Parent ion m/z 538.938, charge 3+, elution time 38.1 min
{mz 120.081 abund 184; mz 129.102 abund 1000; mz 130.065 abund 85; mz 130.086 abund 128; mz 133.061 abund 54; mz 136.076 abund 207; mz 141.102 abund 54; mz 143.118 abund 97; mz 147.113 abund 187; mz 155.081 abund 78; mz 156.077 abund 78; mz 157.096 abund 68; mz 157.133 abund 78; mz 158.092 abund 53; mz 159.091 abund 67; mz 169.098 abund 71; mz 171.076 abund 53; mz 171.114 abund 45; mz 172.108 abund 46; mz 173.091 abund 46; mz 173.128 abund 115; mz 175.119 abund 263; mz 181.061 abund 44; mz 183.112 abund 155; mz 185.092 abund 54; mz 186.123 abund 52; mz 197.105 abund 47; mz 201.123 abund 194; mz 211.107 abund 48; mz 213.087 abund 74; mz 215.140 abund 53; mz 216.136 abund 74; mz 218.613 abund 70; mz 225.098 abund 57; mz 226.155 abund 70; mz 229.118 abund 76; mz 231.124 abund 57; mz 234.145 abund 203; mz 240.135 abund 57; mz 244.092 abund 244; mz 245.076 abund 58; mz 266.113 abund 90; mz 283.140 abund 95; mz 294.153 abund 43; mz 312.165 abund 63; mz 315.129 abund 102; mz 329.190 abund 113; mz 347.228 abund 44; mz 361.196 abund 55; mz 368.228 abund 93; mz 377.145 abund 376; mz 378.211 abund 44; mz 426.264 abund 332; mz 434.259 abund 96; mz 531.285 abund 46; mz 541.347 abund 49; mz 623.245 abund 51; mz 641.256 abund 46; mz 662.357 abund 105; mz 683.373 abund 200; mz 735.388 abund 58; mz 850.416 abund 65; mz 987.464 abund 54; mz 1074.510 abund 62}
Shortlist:
1. LDQALSHDDSVSLSK (0.99)
Mods: none
Calculated monoisotopic mass: 1613.7897 Da
Intensity explained: 32%
Neutral mass: 1613.792 Da
Order not shown by the fragments: L1-D2, Q3-L5, S6-H7, D9-V11
Peak identities: y_1-H2O at 129.10; y_1-NH3 at 130.09; y_1 at 147.11; a_2 at 201.12; b_2-H2O at 211.11; y_2-H2O at 216.14; b_2 at 229.12; y_2 at 234.15; y_3 at 347.23; y_4 at 434.26; y_7 at 735.39; y_8 at 850.42; y_10 at 1074.51

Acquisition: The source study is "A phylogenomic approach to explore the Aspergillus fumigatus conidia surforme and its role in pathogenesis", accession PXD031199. The sample: material: conidial surface peptides (trypsin shaving); medium: potato dextrose agar. The digesting enzyme was trypsin. The instrument was Q Exactive HF.